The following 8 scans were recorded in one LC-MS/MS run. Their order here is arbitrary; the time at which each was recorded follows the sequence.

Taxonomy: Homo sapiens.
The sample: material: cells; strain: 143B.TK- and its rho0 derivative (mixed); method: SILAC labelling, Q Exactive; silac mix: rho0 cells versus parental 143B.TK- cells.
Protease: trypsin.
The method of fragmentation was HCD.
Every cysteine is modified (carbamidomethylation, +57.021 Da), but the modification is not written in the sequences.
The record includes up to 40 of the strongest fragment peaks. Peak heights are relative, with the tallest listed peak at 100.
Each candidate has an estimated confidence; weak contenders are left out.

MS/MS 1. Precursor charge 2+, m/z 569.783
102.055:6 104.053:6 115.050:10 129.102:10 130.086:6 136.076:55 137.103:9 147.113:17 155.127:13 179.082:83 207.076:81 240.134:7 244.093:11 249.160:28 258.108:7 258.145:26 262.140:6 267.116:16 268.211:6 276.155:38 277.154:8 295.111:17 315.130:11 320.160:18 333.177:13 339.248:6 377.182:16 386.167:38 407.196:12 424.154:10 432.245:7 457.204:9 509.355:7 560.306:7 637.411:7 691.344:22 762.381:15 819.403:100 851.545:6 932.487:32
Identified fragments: y1 = 147.113; y2 = 262.140; y3 = 333.177; y4 = 432.245; y5 = 560.306; y6 = 691.344; y7 = 762.381; y8 = 819.403; y9 = 932.487; b1 = 207.076; b2 = 320.160; b3 = 377.182; y1-H2O = 129.102; y1-NH3 = 130.086; a1 = 179.082; Imm-M = 104.053; Imm-Y = 136.076
Candidate sequences:
* (carb)-YLGAMQVADK, 99%
Retention time: 147.9 min

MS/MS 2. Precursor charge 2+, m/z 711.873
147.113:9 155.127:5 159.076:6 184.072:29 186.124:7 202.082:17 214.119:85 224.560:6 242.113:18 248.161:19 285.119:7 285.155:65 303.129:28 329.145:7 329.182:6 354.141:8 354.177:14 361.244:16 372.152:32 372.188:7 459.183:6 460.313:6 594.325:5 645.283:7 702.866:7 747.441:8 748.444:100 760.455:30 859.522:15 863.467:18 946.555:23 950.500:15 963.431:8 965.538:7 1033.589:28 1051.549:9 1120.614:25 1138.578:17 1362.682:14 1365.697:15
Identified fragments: y1 = 147.113; y2 = 248.161; y3 = 361.244; y4 = 460.313; y7 = 760.455; y8 = 859.522; y9 = 946.555; y10 = 1033.589; y11 = 1120.614; b2 = 202.082; b3 = 303.129; b10 = 963.431; b2-H2O = 184.072; b3-H2O = 285.119; b4-H2O = 372.152; b5-H2O = 459.183; b7-H2O = 645.283; precursor-H2O++ = 702.866; int(NV-CO) = 186.124; int(NV) = 214.119
Candidate sequences:
* (carb)-SATSSSVSNVVITK, 99%
Retention time: 94.3 min

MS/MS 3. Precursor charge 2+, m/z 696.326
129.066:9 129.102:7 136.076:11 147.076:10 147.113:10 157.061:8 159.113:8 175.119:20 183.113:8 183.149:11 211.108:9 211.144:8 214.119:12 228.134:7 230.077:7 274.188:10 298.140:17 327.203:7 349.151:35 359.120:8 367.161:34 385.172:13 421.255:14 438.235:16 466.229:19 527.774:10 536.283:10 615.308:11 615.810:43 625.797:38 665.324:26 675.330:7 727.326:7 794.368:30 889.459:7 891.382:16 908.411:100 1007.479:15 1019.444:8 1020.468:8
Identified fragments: y1 = 175.119; y2 = 274.188; y3 = 421.255; y4 = 536.283; y5 = 665.324; y6 = 794.368; y7 = 908.411; y8 = 1007.479; b2 = 211.108; b3 = 298.140; b4 = 385.172; b7 = 727.326; y7-NH3 = 891.382; b4-H2O = 367.161; b5-H2O = 466.229; a2 = 183.113; int(VN) = 214.119
Candidate sequences:
* (pyro)-QVSSVNEEDFVR, 99%
Retention time: 130.6 min

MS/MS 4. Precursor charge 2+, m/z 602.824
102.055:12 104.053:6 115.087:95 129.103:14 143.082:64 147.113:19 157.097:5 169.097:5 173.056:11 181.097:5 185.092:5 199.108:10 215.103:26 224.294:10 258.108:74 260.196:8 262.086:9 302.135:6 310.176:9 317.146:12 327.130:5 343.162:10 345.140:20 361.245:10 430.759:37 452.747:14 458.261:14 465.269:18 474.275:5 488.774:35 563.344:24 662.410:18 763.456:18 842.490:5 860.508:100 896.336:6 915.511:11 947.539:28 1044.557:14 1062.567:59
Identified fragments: y1 = 147.113; y2 = 260.196; y3 = 361.245; y5 = 563.344; y6 = 662.410; y7 = 763.456; y8 = 860.508; y8++ = 430.759; y9 = 947.539; y9++ = 474.275; y10 = 1062.567; b1 = 143.082; b2 = 258.108; b3 = 345.140; y1-H2O = 129.103; y9-H2O++ = 465.269; y10-H2O = 1044.557; b3-H2O = 327.130; a1 = 115.087; a3 = 317.146; int(SP-CO) = 157.097; int(PT-H2O) = 181.097; int(SP) = 185.092; int(PT) = 199.108
Candidate sequences:
* (carb)-VDSPTVTTTLK, 99%
Retention time: 105.2 min

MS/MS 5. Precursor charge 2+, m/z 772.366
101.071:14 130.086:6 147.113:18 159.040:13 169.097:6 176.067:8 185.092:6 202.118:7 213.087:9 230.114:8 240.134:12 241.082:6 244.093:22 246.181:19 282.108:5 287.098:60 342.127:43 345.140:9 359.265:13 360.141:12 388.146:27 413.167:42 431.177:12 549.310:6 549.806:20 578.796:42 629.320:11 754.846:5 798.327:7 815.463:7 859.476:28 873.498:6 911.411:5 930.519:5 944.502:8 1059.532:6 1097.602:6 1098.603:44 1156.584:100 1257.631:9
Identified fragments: y1 = 147.113; y2 = 246.181; y3 = 359.265; y7 = 815.463; y8 = 944.502; y9 = 1059.532; y10 = 1156.584; y10++ = 578.796; y11 = 1257.631; y11++ = 629.320; b1 = 159.040; b2 = 287.098; b3 = 388.146; y1-NH3 = 130.086; int(PD-CO) = 185.092; int(QT-CO) = 202.118; int(PD) = 213.087; int(QT) = 230.114; int(EN) = 244.093; int(PDE) = 342.127; Imm-Q = 101.071
Candidate sequences:
* (carb)-DQTPDENDQVIVK, 99%
Retention time: 70.0 min

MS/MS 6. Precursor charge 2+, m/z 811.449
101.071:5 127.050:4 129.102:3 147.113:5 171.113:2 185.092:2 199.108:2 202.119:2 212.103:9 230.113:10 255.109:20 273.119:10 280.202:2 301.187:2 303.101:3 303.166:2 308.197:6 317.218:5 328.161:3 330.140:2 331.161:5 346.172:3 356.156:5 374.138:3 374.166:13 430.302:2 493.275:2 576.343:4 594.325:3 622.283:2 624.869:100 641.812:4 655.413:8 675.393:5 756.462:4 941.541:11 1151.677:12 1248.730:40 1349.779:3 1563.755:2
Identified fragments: y1 = 147.113; y3 = 317.218; y4 = 430.302; y6 = 655.413; y7 = 756.462; y9 = 941.541; y11 = 1151.677; y11++ = 576.343; y12 = 1248.730; y12++ = 624.869; y13 = 1349.779; y13++ = 675.393; b2 = 273.119; b3 = 374.166; y1-H2O = 129.102; b2-H2O = 255.109; b3-H2O = 356.156; a3 = 346.172; int(LG) = 171.113; int(TP) = 199.108; int(QT-CO) = 202.119; int(QT-H2O) = 212.103; int(QT) = 230.113; int(PPL) = 308.197; int(PPLGQ) = 493.275; int(PPLGQT) = 594.325; Imm-Q = 101.071
Candidate sequences:
* (carb)-TQTPPLGQTPQLGLK, 99%
Retention time: 156.5 min

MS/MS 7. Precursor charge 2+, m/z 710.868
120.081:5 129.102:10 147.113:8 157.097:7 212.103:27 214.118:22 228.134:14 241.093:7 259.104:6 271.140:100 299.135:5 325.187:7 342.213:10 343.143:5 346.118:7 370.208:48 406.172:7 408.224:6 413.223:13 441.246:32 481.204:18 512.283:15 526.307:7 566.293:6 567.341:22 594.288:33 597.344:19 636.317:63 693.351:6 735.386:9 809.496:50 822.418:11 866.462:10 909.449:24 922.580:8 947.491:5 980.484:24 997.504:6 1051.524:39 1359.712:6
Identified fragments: y1 = 147.113; y3 = 408.224; y5 = 636.317; y6 = 735.386; y7 = 822.418; y8 = 909.449; y9 = 980.484; y10 = 1051.524; b2 = 214.118; b3 = 271.140; b4 = 370.208; b5 = 441.246; b6 = 512.283; y1-H2O = 129.102; a4 = 342.213; int(GV) = 157.097; int(GVA) = 228.134; int(PMN) = 343.143; Imm-F = 120.081
Candidate sequences:
* (carb)-GIGVAASSVPMNFK, 99%
Retention time: 168.0 min

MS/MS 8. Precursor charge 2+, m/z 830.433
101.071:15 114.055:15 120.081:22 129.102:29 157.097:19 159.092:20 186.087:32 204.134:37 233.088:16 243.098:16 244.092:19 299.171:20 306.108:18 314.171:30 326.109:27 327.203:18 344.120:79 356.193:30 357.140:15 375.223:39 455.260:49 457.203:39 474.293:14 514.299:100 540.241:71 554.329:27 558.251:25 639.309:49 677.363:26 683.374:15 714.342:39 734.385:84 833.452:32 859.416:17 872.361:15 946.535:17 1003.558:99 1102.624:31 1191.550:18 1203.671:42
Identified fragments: y2 = 204.134; y5 = 514.299; y6 = 677.363; y7 = 734.385; y8 = 833.452; y9 = 946.535; y10 = 1003.558; y11 = 1102.624; y12 = 1203.671; b3 = 344.120; b4 = 457.203; b5 = 558.251; b7 = 714.342; y1-H2O = 129.102; b3-H2O = 326.109; b5-H2O = 540.241; b6-H2O = 639.309; int(VG) = 157.097; int(GQ) = 186.087; int(GQL) = 299.171; int(GLVG) = 327.203; Imm-Q = 101.071
Candidate sequences:
* (carb)-DGQLTVGLVGYPNVGK, 90%
Retention time: 168.9 min